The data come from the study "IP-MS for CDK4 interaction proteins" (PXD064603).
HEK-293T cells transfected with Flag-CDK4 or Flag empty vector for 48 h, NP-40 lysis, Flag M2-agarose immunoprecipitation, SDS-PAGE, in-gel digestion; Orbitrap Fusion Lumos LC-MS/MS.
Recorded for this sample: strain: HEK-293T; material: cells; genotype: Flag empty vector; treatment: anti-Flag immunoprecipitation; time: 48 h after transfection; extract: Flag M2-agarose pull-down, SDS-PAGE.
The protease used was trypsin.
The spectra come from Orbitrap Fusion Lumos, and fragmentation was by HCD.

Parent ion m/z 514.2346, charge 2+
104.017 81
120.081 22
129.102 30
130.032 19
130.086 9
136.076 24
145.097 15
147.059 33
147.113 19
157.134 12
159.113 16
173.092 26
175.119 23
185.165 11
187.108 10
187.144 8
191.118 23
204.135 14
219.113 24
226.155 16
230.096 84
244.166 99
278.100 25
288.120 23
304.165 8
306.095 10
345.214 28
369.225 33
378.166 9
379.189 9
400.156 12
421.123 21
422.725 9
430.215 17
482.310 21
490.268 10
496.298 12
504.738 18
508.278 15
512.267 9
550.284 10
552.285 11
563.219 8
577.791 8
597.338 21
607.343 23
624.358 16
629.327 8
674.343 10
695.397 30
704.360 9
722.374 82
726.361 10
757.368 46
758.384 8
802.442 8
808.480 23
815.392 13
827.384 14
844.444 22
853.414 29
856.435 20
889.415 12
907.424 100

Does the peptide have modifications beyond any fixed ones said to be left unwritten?
Yes, this peptide carries propionamide on C1.

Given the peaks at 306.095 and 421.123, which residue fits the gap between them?
The gap comes to 115.028. The residue that fits is aspartate (D), residue mass 115.027.

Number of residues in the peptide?
A total of 8 residues.

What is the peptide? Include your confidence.
C[Propionamide]MDVYTPK
Confidence: highly likely, 90%

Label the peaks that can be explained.
244.166 (y2), 722.374 (y6), 147.059 (a1), 129.102 (y1-18), 853.414 (y7), 345.214 (y3), 278.100 (a2), 136.076 (immonium Y), 607.343 (y5), 421.123 (b3), 147.113 (y1), 226.155 (y2-18), 508.278 (y4), 490.268 (y4-18), 306.095 (b2), 704.360 (y6-18), 130.086 (y1-17), 378.166 (int. DVY)

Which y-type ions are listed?
y1, y2, y3, y4, y5, y6 and y7.